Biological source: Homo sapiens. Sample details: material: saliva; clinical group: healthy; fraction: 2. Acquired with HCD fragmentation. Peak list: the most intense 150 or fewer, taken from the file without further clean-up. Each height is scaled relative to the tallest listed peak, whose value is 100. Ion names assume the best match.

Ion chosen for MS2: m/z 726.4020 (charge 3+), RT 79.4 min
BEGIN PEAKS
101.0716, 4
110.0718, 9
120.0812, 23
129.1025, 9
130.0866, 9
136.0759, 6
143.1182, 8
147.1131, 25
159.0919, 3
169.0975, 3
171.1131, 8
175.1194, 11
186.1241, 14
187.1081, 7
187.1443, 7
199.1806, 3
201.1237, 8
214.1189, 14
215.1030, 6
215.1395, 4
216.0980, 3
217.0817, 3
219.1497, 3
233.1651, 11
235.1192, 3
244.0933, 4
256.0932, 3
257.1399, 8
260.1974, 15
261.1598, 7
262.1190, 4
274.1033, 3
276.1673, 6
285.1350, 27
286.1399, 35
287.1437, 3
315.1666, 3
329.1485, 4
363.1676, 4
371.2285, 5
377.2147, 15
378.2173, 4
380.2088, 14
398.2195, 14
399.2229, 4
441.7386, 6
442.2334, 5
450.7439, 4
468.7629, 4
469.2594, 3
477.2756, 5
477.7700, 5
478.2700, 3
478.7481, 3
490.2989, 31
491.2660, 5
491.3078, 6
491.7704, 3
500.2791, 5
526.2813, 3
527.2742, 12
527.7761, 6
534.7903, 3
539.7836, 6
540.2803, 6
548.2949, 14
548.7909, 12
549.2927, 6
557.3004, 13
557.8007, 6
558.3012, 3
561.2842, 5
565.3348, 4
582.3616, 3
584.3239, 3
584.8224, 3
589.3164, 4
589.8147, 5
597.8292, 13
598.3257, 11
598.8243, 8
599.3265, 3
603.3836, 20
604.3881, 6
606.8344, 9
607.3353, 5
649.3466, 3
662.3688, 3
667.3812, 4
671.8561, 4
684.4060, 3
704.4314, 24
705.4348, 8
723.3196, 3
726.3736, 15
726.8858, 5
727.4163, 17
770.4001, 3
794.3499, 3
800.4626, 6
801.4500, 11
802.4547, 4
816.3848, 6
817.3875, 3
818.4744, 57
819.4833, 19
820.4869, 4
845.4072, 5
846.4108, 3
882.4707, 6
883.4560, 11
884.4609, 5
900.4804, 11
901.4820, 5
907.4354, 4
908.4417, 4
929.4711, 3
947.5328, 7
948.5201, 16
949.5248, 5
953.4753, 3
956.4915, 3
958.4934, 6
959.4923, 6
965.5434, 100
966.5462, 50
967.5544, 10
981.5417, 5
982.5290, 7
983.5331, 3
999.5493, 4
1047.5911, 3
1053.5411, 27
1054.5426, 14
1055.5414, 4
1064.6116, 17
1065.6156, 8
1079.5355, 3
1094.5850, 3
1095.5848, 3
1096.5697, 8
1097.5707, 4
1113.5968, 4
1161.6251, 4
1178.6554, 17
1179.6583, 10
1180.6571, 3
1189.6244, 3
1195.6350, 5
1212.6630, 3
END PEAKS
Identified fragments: 175.12 = y1 +R, 276.17 = y2 +T, 377.21 = y3 +T, 490.30 = y4 +L, 603.38 = y5 +I, 704.43 = y6 +T, 818.47 = y7 +N, 965.54 = y8 +F, 1064.61 = y9 +V, 1178.66 = y10 +N, 800.46 = y7-H2O, 801.45 = y7-NH3, 947.53 = y8-H2O, 948.52 = y8-NH3, 1047.59 = y9-NH3, 1161.63 = y10-NH3, 491.27 = b9-H2O^2, 186.12 = internal KG, 187.11 = internal DV-CO, 187.14 = internal TI-CO, 214.12 = internal VN, 215.10 = internal DV, 215.14 = internal TI, 216.10 = internal NT, 217.08 = internal TD, 256.09 = internal GTD-H2O, 262.12 = internal FN, 274.10 = internal GTD, 329.15 = internal DVN, 363.17 = internal FNT, 120.08 = F immonium, 378.22 = y3+i, 491.77 = b9-H2O^2+i, 604.39 = y5+i, 705.43 = y6+i, 802.45 = y7-NH3+i, 819.48 = y7+i, 820.49 = y7+2i, 949.52 = y8-NH3+i, 966.55 = y8+i, 967.55 = y8+2i, 1065.62 = y9+i, 1179.66 = y10+i, 1180.66 = y10+2i
Best hit: GERRKGTDVNVFNTILTTR
Match confidence: very likely
Modified residues: none; Theoretical neutral mass: 2176.1713 Da; Precursor error: +5.9 ppm; Share of listed intensity explained: 45%; Backbone bonds with an ion: 10 of 18; Protein match: Annexin A1 (ANXA1, P04083); Location: 210-228; Organism: Homo sapiens; Observed mass: 2176.184 Da